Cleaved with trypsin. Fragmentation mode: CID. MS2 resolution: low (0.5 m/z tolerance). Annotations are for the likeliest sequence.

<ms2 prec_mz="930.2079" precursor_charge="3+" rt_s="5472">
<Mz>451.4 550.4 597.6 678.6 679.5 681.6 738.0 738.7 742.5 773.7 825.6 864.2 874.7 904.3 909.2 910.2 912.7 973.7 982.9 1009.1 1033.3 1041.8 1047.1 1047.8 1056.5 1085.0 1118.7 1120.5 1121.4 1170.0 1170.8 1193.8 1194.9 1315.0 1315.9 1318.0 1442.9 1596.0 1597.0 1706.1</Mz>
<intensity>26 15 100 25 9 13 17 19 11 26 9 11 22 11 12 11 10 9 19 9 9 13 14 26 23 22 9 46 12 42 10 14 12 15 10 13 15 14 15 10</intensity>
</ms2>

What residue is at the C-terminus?
Lysine (K)

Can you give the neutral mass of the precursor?
That works out to 2787.602 Da: (m/z − 1.00728) × 3.

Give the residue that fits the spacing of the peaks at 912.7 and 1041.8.
A residue mass of 129.0, that of glutamate (E), matches the observed gap of 129.1.

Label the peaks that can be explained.
451.4	y1
550.4	y2
678.6	y4
825.6	y5
912.7	y6
1041.8	y7
1315.0	y10
1596.0	y13
1193.8	b5
597.6	b5^2
681.6	b7^2
773.7	b9^2
874.7	b11^2
982.9	b13^2
1056.5	b14^2
1085.0	b15^2
1120.5	b16^2
1170.0	b17^2
973.7	b13-18^2
1047.1	b14-18^2
679.5	y4 iso1
1194.9	b5 iso1
1315.9	y10 iso1
1597.0	y13 iso1

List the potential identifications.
{"[+304.2071]-K[+304.2071]VLEDPAIASDESFGAVK[+304.2071]": "99%"}

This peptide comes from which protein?
NAD kinase (NADK, O95544), residues 141 to 158.

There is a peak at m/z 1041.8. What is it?
m/z 1041.8 is assigned as y7, that is, the last 7 residues (ESFGAVK), charge 1+.

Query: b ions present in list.
b5, b7, b9, b11, b13, b14, b15, b16 and b17.

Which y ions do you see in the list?
y1, y2, y4, y5, y6, y7, y10 and y13.